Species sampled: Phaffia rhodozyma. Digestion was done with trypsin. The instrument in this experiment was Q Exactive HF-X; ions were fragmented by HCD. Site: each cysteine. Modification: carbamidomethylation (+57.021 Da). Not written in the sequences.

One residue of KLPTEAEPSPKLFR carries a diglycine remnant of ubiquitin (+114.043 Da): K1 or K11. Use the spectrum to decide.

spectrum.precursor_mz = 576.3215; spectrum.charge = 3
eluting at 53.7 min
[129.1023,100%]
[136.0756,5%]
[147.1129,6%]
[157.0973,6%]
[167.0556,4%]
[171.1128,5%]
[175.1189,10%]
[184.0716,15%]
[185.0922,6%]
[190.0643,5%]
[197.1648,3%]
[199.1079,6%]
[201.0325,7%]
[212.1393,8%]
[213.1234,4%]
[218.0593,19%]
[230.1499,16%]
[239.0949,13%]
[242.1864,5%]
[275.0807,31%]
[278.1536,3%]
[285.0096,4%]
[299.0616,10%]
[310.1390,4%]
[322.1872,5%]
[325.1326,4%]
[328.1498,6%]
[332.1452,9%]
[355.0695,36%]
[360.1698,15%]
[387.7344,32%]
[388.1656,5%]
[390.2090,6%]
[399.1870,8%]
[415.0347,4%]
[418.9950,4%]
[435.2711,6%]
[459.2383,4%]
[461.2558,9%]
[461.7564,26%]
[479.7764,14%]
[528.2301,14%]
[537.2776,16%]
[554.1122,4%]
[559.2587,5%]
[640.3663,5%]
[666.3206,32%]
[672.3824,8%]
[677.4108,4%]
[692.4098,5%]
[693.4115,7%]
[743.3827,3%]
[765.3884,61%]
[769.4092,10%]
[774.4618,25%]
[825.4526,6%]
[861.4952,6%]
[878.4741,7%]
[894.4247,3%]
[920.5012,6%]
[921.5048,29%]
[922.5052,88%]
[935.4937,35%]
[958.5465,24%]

Fits K11, not K1: y5(2+) at 387.7344, y5 at 774.4618 and y7 at 958.5465. Site assignment: K11 (KLPTEAEPSPK(+114.04)LFR).

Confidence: firm, 99%
Assigned peaks: [(387.7344, "y5(2+)"), (774.4618, "y5"), (958.5465, "y7"), (479.7764, "y7(2+)"), (528.2301, "int(PTEAE)"), (175.1189, "y1"), (769.4092, "b7"), (399.1870, "int(PTEA)"), (861.4952, "y6"), (328.1498, "int(PTE)"), (435.2711, "y3"), (242.1864, "b2"), (640.3663, "b6"), (322.1872, "y2"), (310.1390, "int(PTE-18)"), (677.4108, "y4"), (743.3827, "y12(2+)")]
Looks chimeric with: GCGIVEFTNR/2 at m/z 576.78, with b2 218.0593, b3 275.0807, b4 388.1656, y3 390.2090, y4 537.2776, y5 666.3206, y6 765.3884, y7 878.4741, y8 935.4937